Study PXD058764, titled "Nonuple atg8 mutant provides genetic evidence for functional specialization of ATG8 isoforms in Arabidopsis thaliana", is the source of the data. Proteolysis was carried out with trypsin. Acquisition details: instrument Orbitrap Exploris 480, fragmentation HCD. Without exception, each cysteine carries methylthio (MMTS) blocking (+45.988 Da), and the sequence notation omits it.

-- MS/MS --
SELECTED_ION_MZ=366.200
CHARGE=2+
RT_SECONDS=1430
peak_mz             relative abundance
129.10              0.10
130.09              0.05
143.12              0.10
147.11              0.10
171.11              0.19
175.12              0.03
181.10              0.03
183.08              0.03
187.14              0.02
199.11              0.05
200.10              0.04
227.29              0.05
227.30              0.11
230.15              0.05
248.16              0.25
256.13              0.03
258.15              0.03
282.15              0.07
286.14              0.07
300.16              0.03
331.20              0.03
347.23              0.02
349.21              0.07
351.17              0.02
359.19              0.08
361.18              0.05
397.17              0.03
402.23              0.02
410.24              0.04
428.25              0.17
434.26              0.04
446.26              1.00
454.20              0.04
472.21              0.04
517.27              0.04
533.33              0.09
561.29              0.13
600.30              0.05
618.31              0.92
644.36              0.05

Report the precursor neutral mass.
The calculation (m/z − 1.00728) × 2 returns 730.385 Da.

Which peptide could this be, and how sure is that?
LGDPTTK
Confidence in the match: 99%
Alternative assignments: n/a

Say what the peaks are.
y4 = 446.26 | y6 = 618.31 | y2 = 248.16 | b2 = 171.11 | y4-18 = 428.25 | y5 = 561.29 | a2 = 143.12 | y1 = 147.11 | y1-18 = 129.10 | b3 = 286.14 | y3 = 349.21 | int(PTT-18) = 282.15 | y2-18 = 230.15 | y1-17 = 130.09 | int(PT) = 199.11 | y6-18 = 600.30 | int(PTT) = 300.16 | int(PT-18) = 181.10 | a3 = 258.15 | y3-18 = 331.20

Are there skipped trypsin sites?
It has none.

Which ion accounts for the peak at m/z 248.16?
Identity of m/z 248.16: y2 - the last 2 residues (TK), charge 1+.